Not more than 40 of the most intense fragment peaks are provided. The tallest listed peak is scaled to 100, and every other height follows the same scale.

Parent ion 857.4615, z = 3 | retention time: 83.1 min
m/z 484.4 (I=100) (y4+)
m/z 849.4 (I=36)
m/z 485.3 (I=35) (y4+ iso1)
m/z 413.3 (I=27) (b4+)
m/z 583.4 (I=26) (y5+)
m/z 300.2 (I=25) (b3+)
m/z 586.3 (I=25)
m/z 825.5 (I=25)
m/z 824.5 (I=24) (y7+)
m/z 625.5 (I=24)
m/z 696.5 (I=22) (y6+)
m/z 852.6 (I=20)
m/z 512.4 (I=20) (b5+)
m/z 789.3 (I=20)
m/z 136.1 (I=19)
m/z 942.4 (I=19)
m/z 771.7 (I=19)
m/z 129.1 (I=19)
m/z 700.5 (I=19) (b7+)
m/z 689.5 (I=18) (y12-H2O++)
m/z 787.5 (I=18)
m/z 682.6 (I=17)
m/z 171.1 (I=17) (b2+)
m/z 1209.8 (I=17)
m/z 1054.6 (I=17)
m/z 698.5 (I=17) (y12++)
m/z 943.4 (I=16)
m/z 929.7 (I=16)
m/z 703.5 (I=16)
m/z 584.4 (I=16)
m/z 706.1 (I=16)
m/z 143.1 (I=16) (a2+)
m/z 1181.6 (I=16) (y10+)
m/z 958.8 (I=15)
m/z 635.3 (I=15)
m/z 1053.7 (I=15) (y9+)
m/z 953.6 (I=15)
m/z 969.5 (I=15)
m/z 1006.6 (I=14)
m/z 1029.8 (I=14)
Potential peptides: {"AVEIVTSTSAESVDQTQQLVPLVR": 0.99}
Mods: none
Monoisotopic mass: 2569.3599 Da
Backbone bonds with an ion: 12 of 23
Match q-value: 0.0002
Observed mass: 2569.363 Da

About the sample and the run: This one is from Homo sapiens. Enzyme: trypsin. Peptides were fragmented with HCD and the spectra were recorded on Orbitrap Fusion. Expect fragment mass errors of up to 0.5 m/z.